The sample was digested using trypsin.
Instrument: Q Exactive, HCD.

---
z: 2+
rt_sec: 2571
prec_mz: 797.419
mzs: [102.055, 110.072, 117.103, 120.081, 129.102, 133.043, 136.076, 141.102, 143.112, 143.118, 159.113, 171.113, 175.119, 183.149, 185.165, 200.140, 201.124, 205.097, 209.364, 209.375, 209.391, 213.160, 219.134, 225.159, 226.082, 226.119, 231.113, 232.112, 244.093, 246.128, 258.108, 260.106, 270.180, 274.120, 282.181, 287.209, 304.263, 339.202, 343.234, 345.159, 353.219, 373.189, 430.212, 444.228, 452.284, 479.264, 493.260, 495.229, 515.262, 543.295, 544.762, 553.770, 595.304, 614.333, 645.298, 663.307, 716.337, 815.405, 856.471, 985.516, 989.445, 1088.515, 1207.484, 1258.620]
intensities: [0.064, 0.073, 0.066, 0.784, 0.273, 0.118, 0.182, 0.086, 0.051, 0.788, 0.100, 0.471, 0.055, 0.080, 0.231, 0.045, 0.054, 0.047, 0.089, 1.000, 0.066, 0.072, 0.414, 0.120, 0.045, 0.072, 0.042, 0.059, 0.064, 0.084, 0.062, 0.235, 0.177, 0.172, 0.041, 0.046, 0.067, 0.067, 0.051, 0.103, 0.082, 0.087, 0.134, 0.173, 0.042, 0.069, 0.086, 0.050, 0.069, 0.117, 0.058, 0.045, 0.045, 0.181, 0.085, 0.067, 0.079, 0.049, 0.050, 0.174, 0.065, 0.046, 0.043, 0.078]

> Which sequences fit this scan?
AVVC(+57.02)LAKNEFGSVIS
Assignment confidence: 99%
Lower-ranked matches: n/a

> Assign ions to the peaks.
  102.055 imm(E)
  120.081 imm(F)
  133.043 imm(C(cam))
  143.118 a2
  171.113 b2
  185.165 VI-CO internal
  200.140 AK internal
  201.124 y2-H2O
  205.097 FG internal
  213.160 VI internal
  219.134 y2
  226.082 NE-H2O internal
  232.112 VC(+57.02)-CO internal
  244.093 NE internal
  246.128 C(+57.02)L-CO internal
  260.106 VC(+57.02) internal
  270.180 b3
  274.120 C(+57.02)L internal
  345.159 C(+57.02)LA internal
  373.189 VC(+57.02)L internal
  430.212 b4
  444.228 VC(+57.02)LA internal
  493.260 b9 2+
  543.295 b5
  595.304 b11 2+
  614.333 b6
  856.471 b8
  985.516 b9
  1258.620 b12-H2O

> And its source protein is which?
Ig-like domain-containing protein (A0A1I8I158), residues 302 to 316; it is shared, with other genes numbering 2.

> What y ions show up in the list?
y2.

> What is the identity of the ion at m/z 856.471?
The peak at m/z 856.471 is assigned to b8, which represents the first 8 residues (AVVCLAKN), charge 1+.